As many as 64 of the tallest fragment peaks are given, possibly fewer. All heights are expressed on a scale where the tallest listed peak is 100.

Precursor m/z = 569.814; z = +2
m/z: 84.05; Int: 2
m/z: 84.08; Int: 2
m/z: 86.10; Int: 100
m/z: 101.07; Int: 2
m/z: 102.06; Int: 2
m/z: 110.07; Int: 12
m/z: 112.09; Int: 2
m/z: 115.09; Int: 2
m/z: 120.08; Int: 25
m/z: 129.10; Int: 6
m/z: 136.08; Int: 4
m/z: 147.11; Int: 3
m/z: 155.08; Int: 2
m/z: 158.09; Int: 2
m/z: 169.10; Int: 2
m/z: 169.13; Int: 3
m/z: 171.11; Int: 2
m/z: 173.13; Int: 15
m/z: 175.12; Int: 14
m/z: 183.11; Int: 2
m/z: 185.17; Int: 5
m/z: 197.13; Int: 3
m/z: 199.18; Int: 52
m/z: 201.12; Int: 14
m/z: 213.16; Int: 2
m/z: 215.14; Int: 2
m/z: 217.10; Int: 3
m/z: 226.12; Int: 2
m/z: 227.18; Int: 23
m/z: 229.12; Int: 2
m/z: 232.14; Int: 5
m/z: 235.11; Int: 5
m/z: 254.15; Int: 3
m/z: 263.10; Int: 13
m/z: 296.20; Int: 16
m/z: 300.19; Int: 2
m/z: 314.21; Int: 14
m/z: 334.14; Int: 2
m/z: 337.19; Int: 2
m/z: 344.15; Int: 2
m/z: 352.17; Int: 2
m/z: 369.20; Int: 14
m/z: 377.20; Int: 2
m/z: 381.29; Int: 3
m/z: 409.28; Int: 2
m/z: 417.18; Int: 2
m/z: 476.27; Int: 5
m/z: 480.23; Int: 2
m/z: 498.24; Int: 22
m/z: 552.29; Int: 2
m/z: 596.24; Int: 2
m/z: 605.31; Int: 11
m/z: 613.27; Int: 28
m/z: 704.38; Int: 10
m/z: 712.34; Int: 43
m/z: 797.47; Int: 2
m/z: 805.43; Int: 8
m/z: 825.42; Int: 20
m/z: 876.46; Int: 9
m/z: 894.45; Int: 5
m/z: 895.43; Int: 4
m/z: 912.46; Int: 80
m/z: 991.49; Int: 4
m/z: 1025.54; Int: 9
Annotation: 175.12 y1, 712.34 y6, 825.42 y7, 912.46 y8, 1025.54 y9, 227.18 b2, 314.21 b3, 158.09 y1-NH3, 894.45 y8-H2O, 895.43 y8-NH3, 296.20 b3-H2O, 409.28 b4-H2O, 199.18 a2, 173.13 int IS-CO, 183.11 int IS-H2O, 201.12 int IS, 86.10 immonium L/I, 112.09 immonium R-NH3
Match: LISLNPDNPR (very high, 99%)
Modified residues: none | Elemental formula: C49H83N15O16 | Monoisotopic mass: 1137.6142 Da | Intensity explained: 62% | Backbone bonds with an ion: 5 of 9 | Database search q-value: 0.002 | Protein: Chromosome-partitioning protein Spo0J (spo0C, A0ABY3ZF15) | Taxon: Streptomyces rimosus | Termini: one end was not made by the enzyme | Residues whose order the peaks leave open: N5-P9

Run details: Species of origin: Streptomyces rimosus subsp. rimosus. Sample details: material: cells. The digesting enzyme was trypsin. Instrument | Q Exactive HF. Charge deconvolution was applied to those fragments whose charge was readable.